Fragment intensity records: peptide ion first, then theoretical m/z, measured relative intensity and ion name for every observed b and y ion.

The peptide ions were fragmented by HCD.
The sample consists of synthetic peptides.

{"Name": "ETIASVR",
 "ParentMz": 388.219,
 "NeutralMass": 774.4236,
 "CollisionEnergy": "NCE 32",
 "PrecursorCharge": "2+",
 "peaks": {"175.119": [20, "y1"], "231.098": [4, "b2"], "274.187": [5, "y2"], "361.219": [41, "y3"], "432.257": [100, "y4"], "545.341": [37, "y5"], "646.388": [5, "y6"]}}

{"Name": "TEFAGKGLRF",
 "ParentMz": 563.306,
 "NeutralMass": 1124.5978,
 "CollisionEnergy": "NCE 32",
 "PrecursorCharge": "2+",
 "peaks": {"166.086": [8, "y1"], "231.098": [100, "b2"], "310.698": [2, "y5^2+"], "322.187": [3, "y2"], "339.208": [11, "y6^2+"], "374.727": [32, "y7^2+"], "378.166": [29, "b3"], "435.271": [3, "y3"], "448.261": [89, "y8^2+"], "449.203": [4, "b4"], "480.767": [8, "b9^2+"], "492.293": [42, "y4"], "512.782": [17, "y9^2+"], "620.388": [14, "y5"], "677.409": [80, "y6"], "748.446": [79, "y7"], "895.515": [72, "y8"], "1024.557": [4, "y9"]}}

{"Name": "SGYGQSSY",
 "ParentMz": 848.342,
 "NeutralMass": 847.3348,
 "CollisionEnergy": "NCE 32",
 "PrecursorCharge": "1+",
 "peaks": {"145.061": [5, "b2"], "182.081": [38, "y1"], "269.113": [31, "y2"], "308.124": [100, "b3"], "356.145": [26, "y3"], "365.146": [68, "b4"], "484.204": [10, "y4"], "493.204": [49, "b5"], "541.225": [8, "y5"], "580.236": [22, "b6"], "667.268": [6, "b7"], "704.289": [7, "y6"]}}

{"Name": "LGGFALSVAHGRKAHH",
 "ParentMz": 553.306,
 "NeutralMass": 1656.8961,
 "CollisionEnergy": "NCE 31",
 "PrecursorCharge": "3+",
 "peaks": {"156.077": [28, "y1"], "171.113": [16, "b2"], "228.134": [14, "b3"], "293.136": [3, "y2"], "353.199": [2, "y6^2+"], "375.203": [3, "b4"], "421.728": [3, "y7^2+"], "446.240": [5, "b5"], "457.247": [6, "y8^2+"], "506.781": [6, "y9^2+"], "550.297": [36, "y10^2+"], "606.839": [41, "y11^2+"], "642.358": [58, "y12^2+"], "647.873": [1, "b13^2+"], "705.390": [7, "y6"], "715.892": [12, "y13^2+"], "744.403": [43, "y14^2+"], "751.921": [3, "b15^2+"], "772.913": [100, "y15^2+"], "842.449": [5, "y7"], "913.486": [6, "y8"], "1012.555": [1, "y9"], "1099.587": [2, "y10"]}}

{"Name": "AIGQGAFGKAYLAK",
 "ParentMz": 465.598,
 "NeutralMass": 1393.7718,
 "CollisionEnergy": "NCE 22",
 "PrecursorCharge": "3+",
 "peaks": {"185.128": [9, "b2"], "513.293": [5, "y10^2+"], "577.322": [2, "y11^2+"], "605.833": [100, "y12^2+"], "662.375": [3, "y13^2+"]}}

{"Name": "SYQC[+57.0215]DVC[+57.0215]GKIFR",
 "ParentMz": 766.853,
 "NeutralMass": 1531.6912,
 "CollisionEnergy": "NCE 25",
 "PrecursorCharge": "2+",
 "peaks": {"175.119": [15, "y1"], "251.103": [18, "b2"], "322.187": [19, "y2"], "379.161": [17, "b3"], "435.271": [20, "y3"], "539.192": [6, "b4"], "577.776": [22, "y9^2+"], "620.388": [20, "y5"], "641.805": [100, "y10^2+"], "654.219": [10, "b5"], "723.337": [21, "y11^2+"], "753.287": [9, "b6"], "780.419": [52, "y6"], "879.487": [33, "y7"], "913.318": [3, "b7"], "994.514": [35, "y8"], "1154.545": [73, "y9"], "1211.518": [9, "b10"], "1282.603": [26, "y10"], "1358.587": [3, "b11"]}}

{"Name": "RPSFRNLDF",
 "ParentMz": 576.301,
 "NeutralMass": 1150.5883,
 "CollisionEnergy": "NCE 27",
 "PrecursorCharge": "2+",
 "peaks": {"166.086": [4, "y1"], "254.161": [3, "b2"], "281.113": [4, "y2"], "322.685": [3, "b5^2+"], "379.706": [4, "b6^2+"], "436.248": [3, "b7^2+"], "493.762": [100, "b8^2+"], "498.251": [3, "y8^2+"], "898.442": [2, "y7"], "995.495": [11, "y8"]}}

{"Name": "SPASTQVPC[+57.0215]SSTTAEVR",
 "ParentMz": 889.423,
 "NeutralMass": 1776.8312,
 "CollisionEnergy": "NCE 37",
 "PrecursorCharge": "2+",
 "peaks": {"175.119": [8, "y1"], "185.092": [13, "b2"], "256.129": [19, "b3"], "274.187": [15, "y2"], "343.161": [8, "b4"], "403.230": [1, "y3"], "444.209": [3, "b5"], "474.267": [2, "y4"], "554.259": [11, "y10^2+"], "572.267": [7, "b6"], "575.315": [3, "y5"], "671.336": [2, "b7"], "676.362": [2, "y6"], "763.394": [3, "y7"], "850.427": [5, "y8"], "1010.457": [4, "y9"], "1107.510": [100, "y10"], "1206.578": [13, "y11"], "1334.637": [6, "y12"], "1435.685": [4, "y13"], "1522.717": [3, "y14"], "1593.754": [2, "y15"]}}

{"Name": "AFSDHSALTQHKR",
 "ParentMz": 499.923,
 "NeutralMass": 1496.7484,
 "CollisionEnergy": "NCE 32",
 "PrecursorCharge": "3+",
 "peaks": {"175.119": [28, "y1"], "219.113": [23, "b2"], "220.640": [7, "y3^2+"], "303.214": [10, "y2"], "306.145": [2, "b3"], "335.193": [9, "y5^2+"], "391.735": [4, "y6^2+"], "440.273": [31, "y3"], "470.770": [21, "y8^2+"], "539.299": [46, "y9^2+"], "568.331": [19, "y4"], "596.813": [17, "y10^2+"], "640.329": [100, "y11^2+"], "645.263": [3, "b6"], "669.379": [22, "y5"], "713.863": [24, "y12^2+"], "716.300": [8, "b7"], "782.463": [15, "y6"], "829.384": [8, "b8"], "853.500": [19, "y7"], "940.532": [34, "y8"]}}

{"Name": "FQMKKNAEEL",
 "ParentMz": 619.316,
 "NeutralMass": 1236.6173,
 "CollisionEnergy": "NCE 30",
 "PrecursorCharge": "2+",
 "peaks": {"132.102": [11, "y1"], "261.145": [10, "y2"], "276.134": [100, "b2"], "390.187": [2, "y3"], "407.175": [7, "b3"], "424.726": [3, "b7^2+"], "461.224": [2, "y4"], "481.752": [6, "y8^2+"], "489.247": [21, "b8^2+"], "545.782": [14, "y9^2+"], "553.769": [45, "b9^2+"], "663.365": [5, "b5"], "703.362": [22, "y6"], "777.408": [5, "b6"], "848.445": [9, "b7"], "962.498": [55, "y8"], "977.487": [18, "b8"], "1090.556": [2, "y9"], "1106.530": [5, "b9"]}}

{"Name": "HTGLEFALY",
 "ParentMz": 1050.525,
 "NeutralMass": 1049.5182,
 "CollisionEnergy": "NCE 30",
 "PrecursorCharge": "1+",
 "peaks": {"239.114": [74, "b2"], "296.135": [23, "b3"], "409.219": [50, "b4"], "538.262": [74, "b5"], "685.330": [50, "b6"], "756.367": [100, "b7"], "869.452": [62, "b8"]}}

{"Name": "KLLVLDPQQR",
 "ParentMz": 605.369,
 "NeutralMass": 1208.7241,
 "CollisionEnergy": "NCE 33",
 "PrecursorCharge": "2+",
 "peaks": {"175.119": [4, "y1"], "242.186": [8, "b2"], "355.270": [9, "b3"], "454.339": [10, "b4"], "528.289": [100, "y4"], "567.423": [4, "b5"], "643.316": [14, "y5"], "682.450": [13, "b6"], "756.400": [31, "y6"], "855.468": [28, "y7"], "968.552": [40, "y8"], "1081.636": [16, "y9"]}}

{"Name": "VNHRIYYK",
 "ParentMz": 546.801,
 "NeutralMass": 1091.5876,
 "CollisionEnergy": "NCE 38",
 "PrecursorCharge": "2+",
 "peaks": {"147.113": [100, "y1"], "310.176": [54, "y2"], "310.685": [29, "b5^2+"], "392.217": [18, "b6^2+"], "440.245": [54, "y6^2+"], "497.267": [36, "y7^2+"], "507.279": [58, "b4"], "620.363": [39, "b5"], "742.425": [33, "y5"], "783.426": [67, "b6"], "879.484": [70, "y6"], "946.489": [27, "b7"], "993.526": [47, "y7"]}}